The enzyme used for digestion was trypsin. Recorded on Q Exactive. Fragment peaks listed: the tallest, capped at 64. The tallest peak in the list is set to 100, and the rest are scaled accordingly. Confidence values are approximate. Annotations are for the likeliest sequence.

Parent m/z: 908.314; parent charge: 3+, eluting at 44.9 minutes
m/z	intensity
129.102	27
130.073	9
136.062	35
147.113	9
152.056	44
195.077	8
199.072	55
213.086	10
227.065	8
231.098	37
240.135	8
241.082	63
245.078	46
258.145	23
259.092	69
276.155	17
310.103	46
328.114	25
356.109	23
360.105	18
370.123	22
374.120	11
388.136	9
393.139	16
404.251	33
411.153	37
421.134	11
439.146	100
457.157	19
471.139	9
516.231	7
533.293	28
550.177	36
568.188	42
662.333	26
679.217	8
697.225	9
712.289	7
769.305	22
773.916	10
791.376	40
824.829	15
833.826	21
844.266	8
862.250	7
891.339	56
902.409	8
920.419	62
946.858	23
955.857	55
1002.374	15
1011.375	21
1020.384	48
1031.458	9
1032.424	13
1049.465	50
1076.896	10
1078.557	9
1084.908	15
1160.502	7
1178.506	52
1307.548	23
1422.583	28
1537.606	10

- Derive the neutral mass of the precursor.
  2721.920 Da [(m/z − 1.00728) × 3].

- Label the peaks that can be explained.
  259.092 (b2) | 241.082 (b2-H2O) | 920.419 (y7) | 891.339 (y14++) | 955.857 (y15++) | 1178.506 (y9) | 1049.465 (y8) | 1020.384 (y16++) | 245.078 (internal-ED) | 791.376 (y6) | 231.098 (a2) | 404.251 (y3) | 1422.583 (y11) | 533.293 (y4) | 129.102 (y1-H2O) | 662.333 (y5) | 328.114 (b3-H3PO4) | 946.858 (y15-H2O++) | 1307.548 (y10) | 258.145 (y2-H2O) | 356.109 (internal-EED-H2O) | 769.305 (y12++) | 370.123 (internal-EEE-H2O) | 1011.375 (y16-H2O++) | 833.826 (y13++) | 457.157 (b4-H3PO4) | 360.105 (internal-DED) | 276.155 (y2) | 1084.908 (y17++) | 374.120 (internal-EED) | 1537.606 (y12) | 388.136 (internal-EEE) | 1031.458 (y8-H2O) | 147.113 (y1) | 227.065 (internal-ED-H2O) | 902.409 (y7-H2O) | 1160.502 (y9-H2O) | 516.231 (y8-H2O++)

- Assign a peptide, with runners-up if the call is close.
  1. EES(ph)EEEEDEDDEEEEEEEKEK, near certain, 99%

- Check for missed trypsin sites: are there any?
  1 (after K19).

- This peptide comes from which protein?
  Protein DEK (DEK, P35659), residues 30 to 50.

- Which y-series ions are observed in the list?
  y1, y2, y3, y4, y5, y6, y7, y8, y9, y10, y11, y12, y13, y14, y15, y16 and y17.